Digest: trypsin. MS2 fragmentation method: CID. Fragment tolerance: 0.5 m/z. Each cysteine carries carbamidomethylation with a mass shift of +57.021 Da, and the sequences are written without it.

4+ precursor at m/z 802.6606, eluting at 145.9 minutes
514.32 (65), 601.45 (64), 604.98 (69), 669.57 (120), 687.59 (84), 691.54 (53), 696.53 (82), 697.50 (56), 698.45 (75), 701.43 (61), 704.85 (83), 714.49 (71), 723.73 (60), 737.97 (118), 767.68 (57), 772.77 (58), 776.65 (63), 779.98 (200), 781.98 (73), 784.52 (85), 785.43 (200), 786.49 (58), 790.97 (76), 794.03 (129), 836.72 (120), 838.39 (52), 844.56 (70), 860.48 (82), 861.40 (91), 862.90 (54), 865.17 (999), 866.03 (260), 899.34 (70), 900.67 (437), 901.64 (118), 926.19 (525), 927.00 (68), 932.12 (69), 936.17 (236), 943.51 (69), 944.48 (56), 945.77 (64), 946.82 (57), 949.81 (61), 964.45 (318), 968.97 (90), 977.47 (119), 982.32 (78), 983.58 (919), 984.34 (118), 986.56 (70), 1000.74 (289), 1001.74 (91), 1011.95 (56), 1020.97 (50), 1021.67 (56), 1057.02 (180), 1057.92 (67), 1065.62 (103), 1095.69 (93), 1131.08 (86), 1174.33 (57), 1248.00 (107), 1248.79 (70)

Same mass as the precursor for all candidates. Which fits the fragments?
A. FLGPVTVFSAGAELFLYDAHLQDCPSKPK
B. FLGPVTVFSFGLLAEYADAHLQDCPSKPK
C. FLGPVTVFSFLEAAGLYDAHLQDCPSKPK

Pick C, FLGPVTVFSFLEAAGLYDAHLQDCPSKPK. b and y ions with a match: 15 for A, 15 for B and 20 for C.

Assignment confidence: near certain, 99%
Marked peaks:
* 514.32 = b5
* 669.57 = b12 2+
* 714.49 = b7
* 779.98 = y13 2+
* 836.72 = y14 2+
* 861.40 = b8
* 865.17 = y15 2+
* 900.67 = y16 2+
* 936.17 = y17 2+
* 964.45 = b18 2+ or y26 3+
* 983.58 = y27 3+
* 1000.74 = y18 2+
* 1057.02 = y19 2+
* 1095.69 = b10
* 1174.33 = y21 2+
* 1248.00 = y22 2+